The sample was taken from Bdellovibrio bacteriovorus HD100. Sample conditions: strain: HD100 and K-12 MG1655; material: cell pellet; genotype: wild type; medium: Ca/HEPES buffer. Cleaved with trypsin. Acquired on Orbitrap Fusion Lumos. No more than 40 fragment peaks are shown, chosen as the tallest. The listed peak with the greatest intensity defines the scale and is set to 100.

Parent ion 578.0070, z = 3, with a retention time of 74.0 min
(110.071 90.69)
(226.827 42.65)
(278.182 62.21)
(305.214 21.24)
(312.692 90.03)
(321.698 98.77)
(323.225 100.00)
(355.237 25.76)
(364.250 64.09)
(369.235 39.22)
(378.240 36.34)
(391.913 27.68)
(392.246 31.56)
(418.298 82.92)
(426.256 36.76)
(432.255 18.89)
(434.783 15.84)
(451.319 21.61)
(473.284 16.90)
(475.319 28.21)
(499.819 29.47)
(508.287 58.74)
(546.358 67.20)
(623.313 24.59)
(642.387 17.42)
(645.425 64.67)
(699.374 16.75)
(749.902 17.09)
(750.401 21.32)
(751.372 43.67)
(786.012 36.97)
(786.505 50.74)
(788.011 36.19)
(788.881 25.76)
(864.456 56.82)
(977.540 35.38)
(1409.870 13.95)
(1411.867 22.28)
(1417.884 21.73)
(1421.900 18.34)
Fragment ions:
m/z 508.29: y4+
m/z 623.31: y5+
m/z 751.37: y6+
m/z 864.46: y7+
m/z 977.54: y8+
m/z 418.30: b1+
m/z 278.18: b2++
m/z 642.39: b3+
m/z 321.70: b3++
m/z 378.24: b4++
m/z 434.78: b5++
m/z 312.69: b3-H2O++
m/z 369.24: b4-H2O++
m/z 110.07: immonium H
m/z 305.21: cleaved tag
Best match: (+304.21)-LHSLLLQDGYLR
Reliability: confident, 99%
Modified residues: a TMTpro tag on the N-terminus; Monoisotopic mass: 1731.0004 Da; Explained intensity: 47%; Backbone bonds with an ion: 8 of 11; Taxon: Bdellovibrio bacteriovorus; Order not shown by the fragments: G9-R12